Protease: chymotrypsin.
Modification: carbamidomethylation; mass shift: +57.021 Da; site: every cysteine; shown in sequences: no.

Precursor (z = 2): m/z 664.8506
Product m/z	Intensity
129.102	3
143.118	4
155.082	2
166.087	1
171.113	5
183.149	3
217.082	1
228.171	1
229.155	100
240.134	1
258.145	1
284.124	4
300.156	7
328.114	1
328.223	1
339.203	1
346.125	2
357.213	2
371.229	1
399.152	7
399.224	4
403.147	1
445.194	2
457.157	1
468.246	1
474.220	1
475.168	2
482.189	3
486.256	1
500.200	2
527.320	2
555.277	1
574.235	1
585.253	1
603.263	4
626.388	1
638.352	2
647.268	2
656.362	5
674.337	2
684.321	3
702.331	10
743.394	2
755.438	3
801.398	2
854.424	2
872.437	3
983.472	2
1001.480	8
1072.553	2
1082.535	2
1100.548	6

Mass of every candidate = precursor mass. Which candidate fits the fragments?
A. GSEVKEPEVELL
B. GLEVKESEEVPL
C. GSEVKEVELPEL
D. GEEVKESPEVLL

B - GLEVKESEEVPL.

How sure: very strong
Fragment matches: 229.155 -> y2, 328.223 -> y3, 171.113 -> b2, 300.156 -> b3, 399.224 -> b4, 527.320 -> b5, 656.362 -> b6, 743.394 -> b7, 872.437 -> b8, 1001.480 -> b9, 1100.548 -> b10, 638.352 -> b6-18, 854.424 -> b8-18, 983.472 -> b9-18, 1082.535 -> b10-18, 143.118 -> a2, 371.229 -> a4, 1072.553 -> a10, 217.082 -> int(ES), 228.171 -> int(VK), 240.134 -> int(KE-18), 258.145 -> int(KE), 328.114 -> int(ESE-18), 339.203 -> int(EVK-18), 346.125 -> int(ESE), 357.213 -> int(EVK), 445.194 -> int(SEEV), 474.220 -> int(KESE), 475.168 -> int(ESEE), 486.256 -> int(EVKE)